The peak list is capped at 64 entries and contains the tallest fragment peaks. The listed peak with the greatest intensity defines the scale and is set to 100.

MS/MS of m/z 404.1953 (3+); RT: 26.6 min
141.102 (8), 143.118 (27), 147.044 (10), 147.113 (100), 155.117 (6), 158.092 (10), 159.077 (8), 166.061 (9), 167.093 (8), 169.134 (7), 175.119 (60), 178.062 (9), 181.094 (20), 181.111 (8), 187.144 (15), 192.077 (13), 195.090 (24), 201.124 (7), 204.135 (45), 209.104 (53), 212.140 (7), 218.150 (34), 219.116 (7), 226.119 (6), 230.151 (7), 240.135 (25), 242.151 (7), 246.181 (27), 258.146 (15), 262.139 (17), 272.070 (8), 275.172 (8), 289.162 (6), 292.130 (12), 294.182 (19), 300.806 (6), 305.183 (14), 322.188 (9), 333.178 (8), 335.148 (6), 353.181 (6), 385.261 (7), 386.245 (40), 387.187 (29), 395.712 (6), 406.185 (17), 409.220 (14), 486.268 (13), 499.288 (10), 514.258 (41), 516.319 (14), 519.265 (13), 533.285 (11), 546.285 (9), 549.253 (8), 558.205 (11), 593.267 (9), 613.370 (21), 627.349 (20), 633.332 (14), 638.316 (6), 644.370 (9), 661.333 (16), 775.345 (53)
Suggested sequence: GGLAHPESEDAK (0.99)
Calculated mass: 1209.5626 Da; Backbone bonds with an ion: 6 of 11; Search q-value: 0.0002; Measured neutral mass: 1209.564 Da; Stretches of unproven order: G1-H5, S8-E9
Annotation: 147.113 y1, 218.150 y2, 333.178 y3, 167.093 y3++, 549.253 y5, 775.345 y7, 533.285 b6, 201.124 y2-NH3, 242.151 internal-GLA, 322.188 internal-LAH, 558.205 internal-PESED

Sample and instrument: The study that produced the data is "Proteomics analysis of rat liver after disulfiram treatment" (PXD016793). This one is from Rattus norvegicus. Sample details: strain: Sprague-Dawley; material: liver; treatment: disulfiram; dose: 100 mg/kg body weight; medium: standard diet; time: 12 weeks. Protein digestion was performed with trypsin. Fragmentation: HCD; instrument: Q Exactive.